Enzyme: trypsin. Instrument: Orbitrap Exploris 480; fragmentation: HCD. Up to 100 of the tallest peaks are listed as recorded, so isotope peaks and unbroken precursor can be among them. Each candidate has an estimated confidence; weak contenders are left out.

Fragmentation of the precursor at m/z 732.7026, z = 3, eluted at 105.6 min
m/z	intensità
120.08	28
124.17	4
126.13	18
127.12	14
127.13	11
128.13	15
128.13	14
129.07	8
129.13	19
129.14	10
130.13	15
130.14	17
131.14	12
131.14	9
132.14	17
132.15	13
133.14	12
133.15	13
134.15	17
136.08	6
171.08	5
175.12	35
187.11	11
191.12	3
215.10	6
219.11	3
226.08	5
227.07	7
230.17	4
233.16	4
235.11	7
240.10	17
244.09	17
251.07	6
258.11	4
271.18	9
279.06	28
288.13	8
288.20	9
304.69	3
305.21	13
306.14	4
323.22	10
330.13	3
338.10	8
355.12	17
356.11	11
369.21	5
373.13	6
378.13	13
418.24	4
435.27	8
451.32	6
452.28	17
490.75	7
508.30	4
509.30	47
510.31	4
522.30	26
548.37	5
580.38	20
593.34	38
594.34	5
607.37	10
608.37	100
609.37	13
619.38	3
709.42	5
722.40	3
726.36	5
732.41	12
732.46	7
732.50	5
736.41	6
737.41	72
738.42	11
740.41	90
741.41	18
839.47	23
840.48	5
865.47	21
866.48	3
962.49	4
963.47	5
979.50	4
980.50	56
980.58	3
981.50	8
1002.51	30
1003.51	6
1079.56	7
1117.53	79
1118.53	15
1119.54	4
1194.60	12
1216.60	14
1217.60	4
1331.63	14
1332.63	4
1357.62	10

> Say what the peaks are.
y1 (175.12) | y2 (288.20) | y3 (435.27) | y4 (522.30) | y5 (593.34) | y6 (740.41) | y7 (839.47) | y8 (1002.51) | y9 (1117.53) | y10 (1216.60) | y11 (1331.63) | b1 (452.28) | b2 (509.30) | b3 (608.37) | b4 (737.41) | b5 (865.47) | b6 (980.50) | b7 (1079.56) | b8 (1194.60) | b9 (1357.62) | y2-NH3 (271.18) | y3-NH3 (418.24) | y6-H2O (722.40) | b6-H2O (962.49) | b6-NH3 (963.47) | a3 (580.38) | a4 (709.42) | int DV-CO (187.11) | int FA-CO (191.12) | int DV (215.10) | int FA (219.11) | int EQ-H2O (240.10) | int QD (244.09) | int DM[+31.9898]-CO (251.07) | int EQ (258.11) | int DM[+31.9898] (279.06) | int FAS-H2O (288.13) | int FAS (306.14) | int DVD (330.13) | int EQD-H2O (355.12) | int EQD (373.13) | int VDM[+31.9898] (378.13) | immonium F (120.08) | intact tag (305.21) | reporter (126.13) | reporter (127.12) | reporter (127.13) | reporter (128.13) | reporter (128.13) | reporter (129.13) | reporter (129.14) | reporter (130.13) | reporter (130.14) | reporter (131.14) | reporter (131.14) | reporter (132.14) | reporter (132.15) | reporter (133.14) | reporter (133.15) | reporter (134.15) | b2 M+1 (510.31) | y5 M+1 (594.34) | b3 M+1 (609.37) | b4 M+1 (738.42) | y6 M+1 (741.41) | y7 M+1 (840.48) | b5 M+1 (866.48) | b6 M+1 (981.50) | y8 M+1 (1003.51) | y9 M+1 (1118.53) | y9 M+2 (1119.54) | y10 M+1 (1217.60) | y11 M+1 (1332.63)

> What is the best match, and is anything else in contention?
[+304.2071]-FGVEQDVDM[+31.9898]VFASFIR - very likely

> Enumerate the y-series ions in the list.
y1, y2, y3, y4, y5, y6, y7, y8, y9, y10 and y11.